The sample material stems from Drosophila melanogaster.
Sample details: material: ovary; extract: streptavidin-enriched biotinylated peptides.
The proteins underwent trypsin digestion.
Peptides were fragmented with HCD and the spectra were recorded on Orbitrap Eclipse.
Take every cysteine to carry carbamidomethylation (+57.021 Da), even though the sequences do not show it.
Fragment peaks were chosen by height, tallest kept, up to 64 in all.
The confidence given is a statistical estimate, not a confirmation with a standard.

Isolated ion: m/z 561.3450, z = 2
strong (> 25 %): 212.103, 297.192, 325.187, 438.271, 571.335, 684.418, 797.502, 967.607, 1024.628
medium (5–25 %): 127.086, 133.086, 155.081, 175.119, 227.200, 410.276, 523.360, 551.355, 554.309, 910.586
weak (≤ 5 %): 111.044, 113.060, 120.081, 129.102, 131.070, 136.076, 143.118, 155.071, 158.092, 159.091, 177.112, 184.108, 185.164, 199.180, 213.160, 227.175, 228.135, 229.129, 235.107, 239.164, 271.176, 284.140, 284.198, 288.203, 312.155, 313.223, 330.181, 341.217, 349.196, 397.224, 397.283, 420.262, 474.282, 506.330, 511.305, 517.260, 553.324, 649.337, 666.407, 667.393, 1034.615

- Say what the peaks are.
  175.12 (y1 +R); 288.20 (y2 +L); 474.28 (y3 +W); 571.34 (y4 +P); 684.42 (y5 +L); 797.50 (y6 +L); 910.59 (y7 +L); 967.61 (y8 +G); 1024.63 (y9 +G); 155.08 (b2 +PG); 212.10 (b3 +G); 325.19 (b4 +L); 438.27 (b5 +L); 551.36 (b6 +L); 158.09 (y1-NH3); 271.18 (y2-NH3); 553.32 (y4-H2O); 554.31 (y4-NH3); 667.39 (y5-NH3); 420.26 (b5-H2O); 127.09 (a2); 184.11 (a3); 297.19 (a4); 410.28 (a5); 523.36 (a6); 199.18 (internal LL-CO); 227.18 (internal LL); 228.14 (internal GGL); 284.14 (internal PW); 284.20 (internal GLL); 341.22 (internal GGLL); 397.22 (internal LPW); 397.28 (internal GLLL); 159.09 (Imm-W)

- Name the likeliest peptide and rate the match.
  1. PGGLLLPWLR (very strong, 99%)

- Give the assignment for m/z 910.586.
  That peak, m/z 910.586, is y7: the last 7 residues (LLLPWLR), charge 1+.

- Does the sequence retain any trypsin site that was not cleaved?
  None were missed.

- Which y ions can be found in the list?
  y1, y2, y3, y4, y5, y6, y7, y8 and y9.